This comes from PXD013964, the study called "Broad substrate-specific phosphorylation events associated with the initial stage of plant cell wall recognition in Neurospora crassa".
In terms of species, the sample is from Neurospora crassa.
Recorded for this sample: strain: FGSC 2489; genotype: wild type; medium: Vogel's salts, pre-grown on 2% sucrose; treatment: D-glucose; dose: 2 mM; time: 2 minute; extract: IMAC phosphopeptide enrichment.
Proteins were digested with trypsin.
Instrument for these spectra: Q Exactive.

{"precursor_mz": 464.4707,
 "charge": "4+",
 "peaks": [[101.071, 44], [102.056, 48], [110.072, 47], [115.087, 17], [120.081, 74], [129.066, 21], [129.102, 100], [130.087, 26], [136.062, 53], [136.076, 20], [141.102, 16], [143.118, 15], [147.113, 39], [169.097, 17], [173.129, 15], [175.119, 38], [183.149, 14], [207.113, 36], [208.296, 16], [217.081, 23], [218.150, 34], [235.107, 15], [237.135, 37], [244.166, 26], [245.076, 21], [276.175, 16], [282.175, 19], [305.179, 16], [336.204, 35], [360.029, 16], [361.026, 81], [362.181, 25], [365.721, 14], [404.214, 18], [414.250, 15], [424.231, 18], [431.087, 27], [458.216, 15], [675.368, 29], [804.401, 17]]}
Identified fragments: 147.113 y1 +K; 218.150 y2 +A; 129.066 b2 +AG; 129.102 y1-H2O; 130.087 y1-NH3; 101.071 a2; 102.056 Imm-E; 120.081 Imm-F
Sequence: AGNGFAQSVTDSEKMNAK - toss-up